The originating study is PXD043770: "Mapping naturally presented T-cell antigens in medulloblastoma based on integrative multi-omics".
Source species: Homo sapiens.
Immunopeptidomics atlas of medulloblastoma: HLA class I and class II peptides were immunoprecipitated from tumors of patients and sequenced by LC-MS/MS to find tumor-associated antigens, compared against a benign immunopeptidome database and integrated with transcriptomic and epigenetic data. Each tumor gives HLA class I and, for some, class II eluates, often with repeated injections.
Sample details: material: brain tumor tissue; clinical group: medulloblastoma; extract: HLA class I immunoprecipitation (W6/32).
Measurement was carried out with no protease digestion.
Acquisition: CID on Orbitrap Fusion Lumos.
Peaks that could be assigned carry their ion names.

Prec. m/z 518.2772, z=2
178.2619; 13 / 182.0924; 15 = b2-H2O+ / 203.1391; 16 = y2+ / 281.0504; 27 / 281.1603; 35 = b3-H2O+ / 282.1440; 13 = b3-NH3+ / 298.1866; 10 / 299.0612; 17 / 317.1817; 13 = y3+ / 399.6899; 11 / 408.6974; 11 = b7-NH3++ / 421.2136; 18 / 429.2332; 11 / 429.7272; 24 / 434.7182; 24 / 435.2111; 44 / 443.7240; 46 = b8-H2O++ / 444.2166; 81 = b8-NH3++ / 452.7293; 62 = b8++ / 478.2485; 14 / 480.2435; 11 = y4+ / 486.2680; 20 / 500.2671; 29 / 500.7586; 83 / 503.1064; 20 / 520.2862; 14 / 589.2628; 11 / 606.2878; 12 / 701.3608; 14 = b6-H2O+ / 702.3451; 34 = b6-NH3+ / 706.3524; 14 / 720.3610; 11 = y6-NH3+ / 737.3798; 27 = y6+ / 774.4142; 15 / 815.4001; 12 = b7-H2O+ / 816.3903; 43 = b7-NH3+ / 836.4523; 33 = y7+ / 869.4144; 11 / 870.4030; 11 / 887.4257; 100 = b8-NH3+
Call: QAVKEYNAL (prob. 0.99)
Modifications: none
Formula: C46H74N12O15
Theoretical neutral mass: 1034.5397 Da
Precursor error: +0.2 ppm
Share of listed intensity explained: 56%
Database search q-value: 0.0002
Protein: Mth938 domain-containing protein (AAMDC, Q9H7C9)
Residues whose order the peaks leave open: Q1-A2, K4-E5